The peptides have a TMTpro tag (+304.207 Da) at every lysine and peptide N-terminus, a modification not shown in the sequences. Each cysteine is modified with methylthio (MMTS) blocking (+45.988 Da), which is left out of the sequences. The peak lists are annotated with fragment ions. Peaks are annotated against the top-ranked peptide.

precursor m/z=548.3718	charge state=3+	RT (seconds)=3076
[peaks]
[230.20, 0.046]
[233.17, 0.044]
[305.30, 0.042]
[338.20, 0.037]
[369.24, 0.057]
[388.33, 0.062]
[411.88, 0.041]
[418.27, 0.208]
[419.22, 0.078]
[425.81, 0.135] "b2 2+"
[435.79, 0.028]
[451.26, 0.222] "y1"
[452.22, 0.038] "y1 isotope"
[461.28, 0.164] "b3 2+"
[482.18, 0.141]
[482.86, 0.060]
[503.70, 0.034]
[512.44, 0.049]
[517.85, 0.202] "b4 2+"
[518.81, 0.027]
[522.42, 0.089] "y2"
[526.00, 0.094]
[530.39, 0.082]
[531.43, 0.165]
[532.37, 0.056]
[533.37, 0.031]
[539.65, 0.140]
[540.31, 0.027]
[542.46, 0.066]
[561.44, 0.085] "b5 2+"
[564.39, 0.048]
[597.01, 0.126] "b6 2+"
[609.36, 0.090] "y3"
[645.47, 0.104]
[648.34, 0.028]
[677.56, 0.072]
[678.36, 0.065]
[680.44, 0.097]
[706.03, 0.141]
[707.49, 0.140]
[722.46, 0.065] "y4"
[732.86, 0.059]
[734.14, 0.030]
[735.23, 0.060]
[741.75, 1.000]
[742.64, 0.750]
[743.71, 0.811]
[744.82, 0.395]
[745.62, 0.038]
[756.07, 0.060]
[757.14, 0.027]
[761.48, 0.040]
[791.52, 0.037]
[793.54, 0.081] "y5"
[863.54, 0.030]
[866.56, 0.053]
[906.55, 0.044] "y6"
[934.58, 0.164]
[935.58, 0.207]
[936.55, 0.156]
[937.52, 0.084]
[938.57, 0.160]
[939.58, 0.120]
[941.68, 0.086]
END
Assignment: KLALSAK, fairly confident
Formula: C57[13C]21H138N12[15N]6O18; Calculated mass: 1642.0963 Da; Precursor mass error: -1.7 ppm; Share of listed intensity explained: 17%; Protein match: Ubiquitin carboxyl-terminal hydrolase 36 (USP36, Q9P275); Protein positions: 688-694; Taxon: Homo sapiens; Observed mass: 1642.094 Da; Order taken from the database: none

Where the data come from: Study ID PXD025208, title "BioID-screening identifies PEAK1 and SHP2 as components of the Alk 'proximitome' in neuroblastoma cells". Species of origin: Homo sapiens. The sample: strain: neuroblastoma cell line expressing inducible ALK-BirA*; material: cells; extract: streptavidin pull-down of biotinylated proteins. The sample was digested using trypsin. Instrument used: Orbitrap Fusion Lumos. Fragmentation used: CID. Low-resolution MS/MS; allow 0.5 m/z on fragment masses.